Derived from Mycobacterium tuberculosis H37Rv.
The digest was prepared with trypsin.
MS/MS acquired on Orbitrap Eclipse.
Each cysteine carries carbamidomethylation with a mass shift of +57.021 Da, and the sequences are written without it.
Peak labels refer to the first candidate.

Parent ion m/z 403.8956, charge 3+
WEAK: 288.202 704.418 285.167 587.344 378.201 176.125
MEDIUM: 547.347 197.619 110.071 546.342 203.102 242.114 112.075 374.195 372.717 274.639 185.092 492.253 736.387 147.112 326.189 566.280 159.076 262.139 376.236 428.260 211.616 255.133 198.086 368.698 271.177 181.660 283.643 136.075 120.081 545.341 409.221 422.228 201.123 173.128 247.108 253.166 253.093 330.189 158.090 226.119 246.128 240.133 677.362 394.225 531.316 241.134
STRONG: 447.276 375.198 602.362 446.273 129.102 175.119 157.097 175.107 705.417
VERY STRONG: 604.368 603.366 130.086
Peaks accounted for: y1 (147.11), y2 (262.14), y5 (531.32), b2 (285.17), b3 (422.23), b3^2+ (211.62), b4^2+ (255.13), b5 (566.28), b5^2+ (283.64), b7 (736.39), b7^2+ (368.70), y1-H2O (129.10), y1-NH3 (130.09), b3-NH3^2+ (203.10), b4-H2O^2+ (246.13), b5-H2O^2+ (274.64), b8-H2O^2+ (409.22), a3 (394.23), immonium H (110.07)
Leading candidate: RQHSGIGVLDK, 99%
Mods: none | Molecular formula: C51H88N18O16 | Monoisotopic mass: 1208.6626 Da | Error: +2.0 ppm | Cleavages seen: 8 of 10 | Stretches of unproven order: R1-Q2, V8-L9